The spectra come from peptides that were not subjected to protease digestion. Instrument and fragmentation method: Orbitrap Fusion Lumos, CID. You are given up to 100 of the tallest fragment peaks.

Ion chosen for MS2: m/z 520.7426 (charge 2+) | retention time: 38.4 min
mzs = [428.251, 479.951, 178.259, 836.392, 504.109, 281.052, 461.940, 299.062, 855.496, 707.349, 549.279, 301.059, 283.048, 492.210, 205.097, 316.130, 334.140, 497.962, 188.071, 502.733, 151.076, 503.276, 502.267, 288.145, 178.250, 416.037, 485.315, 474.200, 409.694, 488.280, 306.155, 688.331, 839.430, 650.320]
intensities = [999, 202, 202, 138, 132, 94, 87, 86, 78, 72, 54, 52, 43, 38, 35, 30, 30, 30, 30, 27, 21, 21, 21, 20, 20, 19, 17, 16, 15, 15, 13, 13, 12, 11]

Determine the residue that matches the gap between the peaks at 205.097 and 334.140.
Spacing 129.043 -> glutamate (E), residue mass 129.043.

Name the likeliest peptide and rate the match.
HTNPVGTEW (99%)

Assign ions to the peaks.
m/z 205.097: y(1)
m/z 316.130: y(2)-18
m/z 334.140: y(2)
m/z 409.694: b(8)-18^2+
m/z 474.200: y(4)-18
m/z 492.210: y(4)
m/z 549.279: b(5)
m/z 688.331: y(6)
m/z 707.349: b(7)
m/z 836.392: b(8)